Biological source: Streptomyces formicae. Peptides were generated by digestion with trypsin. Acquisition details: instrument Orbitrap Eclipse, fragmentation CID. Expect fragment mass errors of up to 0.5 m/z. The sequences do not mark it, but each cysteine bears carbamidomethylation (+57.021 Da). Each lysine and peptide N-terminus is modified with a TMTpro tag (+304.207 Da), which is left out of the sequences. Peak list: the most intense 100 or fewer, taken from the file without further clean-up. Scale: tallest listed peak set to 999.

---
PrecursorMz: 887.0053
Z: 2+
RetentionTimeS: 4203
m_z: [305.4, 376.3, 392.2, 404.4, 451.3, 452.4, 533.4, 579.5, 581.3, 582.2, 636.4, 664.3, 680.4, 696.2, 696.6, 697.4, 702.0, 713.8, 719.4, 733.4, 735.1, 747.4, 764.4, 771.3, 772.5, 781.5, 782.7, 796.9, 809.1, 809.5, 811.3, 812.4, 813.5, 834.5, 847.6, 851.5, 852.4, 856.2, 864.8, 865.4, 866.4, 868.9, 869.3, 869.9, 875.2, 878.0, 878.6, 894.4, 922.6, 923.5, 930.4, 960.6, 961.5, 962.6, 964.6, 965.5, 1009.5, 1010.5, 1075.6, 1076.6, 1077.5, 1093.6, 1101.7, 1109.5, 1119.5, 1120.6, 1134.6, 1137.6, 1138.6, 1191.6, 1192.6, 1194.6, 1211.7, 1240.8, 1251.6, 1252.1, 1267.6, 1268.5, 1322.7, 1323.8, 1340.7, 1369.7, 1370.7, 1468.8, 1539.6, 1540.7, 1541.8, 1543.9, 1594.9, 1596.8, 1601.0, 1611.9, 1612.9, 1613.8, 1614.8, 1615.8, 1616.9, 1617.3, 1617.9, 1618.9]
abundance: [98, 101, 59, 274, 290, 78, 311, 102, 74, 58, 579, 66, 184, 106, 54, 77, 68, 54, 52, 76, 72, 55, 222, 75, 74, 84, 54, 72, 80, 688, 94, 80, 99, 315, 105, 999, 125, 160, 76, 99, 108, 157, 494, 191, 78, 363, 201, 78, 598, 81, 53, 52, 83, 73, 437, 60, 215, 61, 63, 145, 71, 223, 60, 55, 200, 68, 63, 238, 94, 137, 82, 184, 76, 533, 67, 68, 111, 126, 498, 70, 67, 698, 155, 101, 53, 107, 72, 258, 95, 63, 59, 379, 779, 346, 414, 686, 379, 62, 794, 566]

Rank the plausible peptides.
VEFEISQGQK (high, 99%)

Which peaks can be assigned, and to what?
376.3 a1, 404.4 b1, 451.3 y1, 452.4 y1 iso1, 533.4 b2, 579.5 y2, 636.4 y3, 680.4 b3, 764.4 y4, 781.5 a4, 809.5 b4, 834.5 y5-17, 851.5 y5, 852.4 y5 iso1, 878.0 p-18^2, 922.6 b5, 923.5 b5 iso1, 964.6 y6, 965.5 y6 iso1, 1009.5 b6, 1010.5 b6 iso1, 1075.6 y7-18, 1076.6 y7-17, 1077.5 y7-17 iso1, 1093.6 y7, 1119.5 b7-18, 1137.6 b7, 1138.6 b7 iso1, 1194.6 b8, 1240.8 y8, 1322.7 b9, 1323.8 b9 iso1, 1369.7 y9, 1370.7 y9 iso1

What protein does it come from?
Cold shock protein CspA (KY5_3670c, A0A291QAV4), residues 47 to 56; number of other genes with the same peptide: 1.

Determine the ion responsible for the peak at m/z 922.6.
Ion: b5. m/z: 922.6. Corresponds to the first 5 residues (VEFEI), charge 1+.

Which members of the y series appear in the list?
y1, y2, y3, y4, y5, y6, y7, y8 and y9.

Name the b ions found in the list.
b1, b2, b3, b4, b5, b6, b7, b8 and b9.